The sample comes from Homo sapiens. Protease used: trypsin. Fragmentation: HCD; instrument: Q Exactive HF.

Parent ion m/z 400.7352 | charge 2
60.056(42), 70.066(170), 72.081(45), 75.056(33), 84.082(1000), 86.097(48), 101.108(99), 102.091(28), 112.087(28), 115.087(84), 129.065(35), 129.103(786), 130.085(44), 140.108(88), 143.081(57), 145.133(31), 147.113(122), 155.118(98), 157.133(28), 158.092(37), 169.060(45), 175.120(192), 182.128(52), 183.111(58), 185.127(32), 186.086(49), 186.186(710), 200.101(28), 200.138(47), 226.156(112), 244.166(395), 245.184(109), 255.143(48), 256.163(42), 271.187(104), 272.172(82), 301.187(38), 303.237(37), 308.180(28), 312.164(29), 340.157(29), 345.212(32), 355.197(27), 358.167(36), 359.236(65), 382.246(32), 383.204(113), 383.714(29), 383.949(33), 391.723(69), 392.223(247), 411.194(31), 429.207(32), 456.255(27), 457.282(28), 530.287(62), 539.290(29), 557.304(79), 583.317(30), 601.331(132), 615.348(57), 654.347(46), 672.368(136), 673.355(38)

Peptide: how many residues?
9 amino acid residues.

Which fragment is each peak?
147.113 = y1 +K, 244.166 = y2 +P, 345.212 = y3 +T, 530.287 = y6 +GGA, 601.331 = y7 +A, 672.368 = y8 +A, 200.138 = b2 +KA, 456.255 = b6, 557.304 = b7 +T, 654.347 = b8 +P, 129.103 = y1-H2O, 130.085 = y1-NH3, 226.156 = y2-H2O, 583.317 = y7-H2O, 182.128 = b2-H2O, 183.111 = b2-NH3, 539.290 = b7-H2O, 101.108 = a1, 391.723 = precursor-H2O^2+, 392.223 = precursor-NH3^2+, 186.086 = int. AGG, 200.101 = int. AAG, 70.066 = imm. P, 84.082 = imm. K-NH3

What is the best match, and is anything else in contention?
{"KAAGGATPK": 0.99}